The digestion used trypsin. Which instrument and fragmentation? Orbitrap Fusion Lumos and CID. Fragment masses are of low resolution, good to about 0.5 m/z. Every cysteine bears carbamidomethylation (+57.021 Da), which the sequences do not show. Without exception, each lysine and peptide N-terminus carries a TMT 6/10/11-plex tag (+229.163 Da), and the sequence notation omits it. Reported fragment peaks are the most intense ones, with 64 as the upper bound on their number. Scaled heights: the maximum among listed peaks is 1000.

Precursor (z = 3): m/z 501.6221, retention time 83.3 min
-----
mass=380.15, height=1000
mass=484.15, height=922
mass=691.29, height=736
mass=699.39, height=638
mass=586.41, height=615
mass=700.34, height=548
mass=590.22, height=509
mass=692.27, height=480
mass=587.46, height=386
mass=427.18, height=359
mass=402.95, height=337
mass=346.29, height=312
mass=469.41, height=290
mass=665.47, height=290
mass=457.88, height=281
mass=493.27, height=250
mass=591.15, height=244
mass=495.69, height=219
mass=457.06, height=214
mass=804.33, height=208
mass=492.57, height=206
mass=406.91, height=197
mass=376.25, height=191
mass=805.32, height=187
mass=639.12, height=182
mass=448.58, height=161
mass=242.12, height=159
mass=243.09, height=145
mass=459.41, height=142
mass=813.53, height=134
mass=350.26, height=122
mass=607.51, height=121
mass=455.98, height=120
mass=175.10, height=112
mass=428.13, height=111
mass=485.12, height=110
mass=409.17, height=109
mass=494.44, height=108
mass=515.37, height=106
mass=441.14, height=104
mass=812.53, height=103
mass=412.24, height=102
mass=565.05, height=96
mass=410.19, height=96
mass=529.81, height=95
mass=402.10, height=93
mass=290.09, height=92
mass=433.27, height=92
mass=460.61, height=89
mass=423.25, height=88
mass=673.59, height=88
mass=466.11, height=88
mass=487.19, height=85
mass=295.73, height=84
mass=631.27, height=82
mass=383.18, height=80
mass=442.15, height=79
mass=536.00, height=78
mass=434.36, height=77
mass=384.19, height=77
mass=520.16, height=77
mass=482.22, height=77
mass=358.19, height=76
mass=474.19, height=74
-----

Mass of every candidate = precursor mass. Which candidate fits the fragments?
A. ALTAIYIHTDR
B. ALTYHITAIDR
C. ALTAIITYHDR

C, namely ALTAIITYHDR. Totals of matched b and y ions: 10 for A, 7 for B and 16 for C.

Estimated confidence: secure
Labelled peaks:
| m/z | ion |
|---|---|
| 175.10 | y1 |
| 290.09 | y2 |
| 427.18 | y3 |
| 590.22 | y4 |
| 295.73 | y4++ |
| 691.29 | y5 |
| 346.29 | y5++ |
| 804.33 | y6 |
| 402.95 | y6++ |
| 459.41 | y7++ |
| 515.37 | b3 |
| 586.41 | b4 |
| 699.39 | b5 |
| 350.26 | b5++ |
| 812.53 | b6 |
| 406.91 | b6++ |
| 607.51 | b9++ |
| 409.17 | y3-H2O |
| 529.81 | b8-H2O++ |
| 495.69 | precursor-H2O+++ |
| 428.13 | y3 isotope |
| 591.15 | y4 isotope |